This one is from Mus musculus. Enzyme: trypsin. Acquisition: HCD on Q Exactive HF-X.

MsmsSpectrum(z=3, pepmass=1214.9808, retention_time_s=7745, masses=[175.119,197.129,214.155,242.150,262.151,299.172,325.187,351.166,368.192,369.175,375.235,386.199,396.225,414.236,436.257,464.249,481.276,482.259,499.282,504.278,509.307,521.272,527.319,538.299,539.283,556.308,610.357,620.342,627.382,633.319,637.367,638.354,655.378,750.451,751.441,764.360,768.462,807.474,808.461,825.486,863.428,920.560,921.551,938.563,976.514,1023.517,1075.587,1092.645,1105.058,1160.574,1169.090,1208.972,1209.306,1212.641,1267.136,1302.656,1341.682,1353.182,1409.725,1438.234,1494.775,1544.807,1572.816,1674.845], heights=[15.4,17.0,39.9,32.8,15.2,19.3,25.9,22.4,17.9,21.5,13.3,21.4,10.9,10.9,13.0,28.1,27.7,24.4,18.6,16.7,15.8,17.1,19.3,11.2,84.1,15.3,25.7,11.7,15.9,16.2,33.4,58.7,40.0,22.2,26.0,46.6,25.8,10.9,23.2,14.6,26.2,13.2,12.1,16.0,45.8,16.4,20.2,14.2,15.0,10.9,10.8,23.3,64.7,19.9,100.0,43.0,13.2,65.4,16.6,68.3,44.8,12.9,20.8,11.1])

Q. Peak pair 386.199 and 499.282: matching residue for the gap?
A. Spacing 113.083 -> leucine or isoleucine (L/I), residue mass 113.084.

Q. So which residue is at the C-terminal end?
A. That is arginine (R).

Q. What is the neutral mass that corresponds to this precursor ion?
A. The expression (m/z − 1.00728) × 3 evaluates to 3641.921 Da.

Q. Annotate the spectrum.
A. y1 at 175.12; y2 at 262.15; y3 at 375.24; y4 at 504.28; y5 at 633.32; y6 at 764.36; y7 at 863.43; y8 at 976.51; y9 at 1075.59; y9(2+) at 538.30; y10 at 1212.64; y11 at 1341.68; y14 at 1674.85; y19(2+) at 1023.52; y20(2+) at 1105.06; y21(2+) at 1169.09; y23(2+) at 1267.14; y24(2+) at 1302.66; y25(2+) at 1353.18; y26(2+) at 1409.73; y27(2+) at 1438.23; y28(2+) at 1494.78; y30(2+) at 1572.82; b2 at 242.15; b3 at 299.17; b4 at 386.20; b5 at 499.28; b6 at 556.31; b7 at 655.38; b8 at 768.46; b9 at 825.49; b10 at 938.56; y21-17(2+) at 1160.57; b4-18 at 368.19; b4-17 at 369.18; b5-18 at 481.28; b5-17 at 482.26; b6-17 at 539.28; b7-18 at 637.37; b7-17 at 638.35; b8-18 at 750.45; b8-17 at 751.44; b9-18 at 807.47; b9-17 at 808.46; b10-18 at 920.56; b12-18 at 1092.65; a2 at 214.16; a7 at 627.38; precursor-18(3+) at 1208.97; precursor-17(3+) at 1209.31; int PV at 197.13; int PVQ at 325.19; int APVQ at 396.23

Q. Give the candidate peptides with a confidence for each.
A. QLGSLGVLGITAPVQYGGSGLGYLEHVLVMEEISR, confident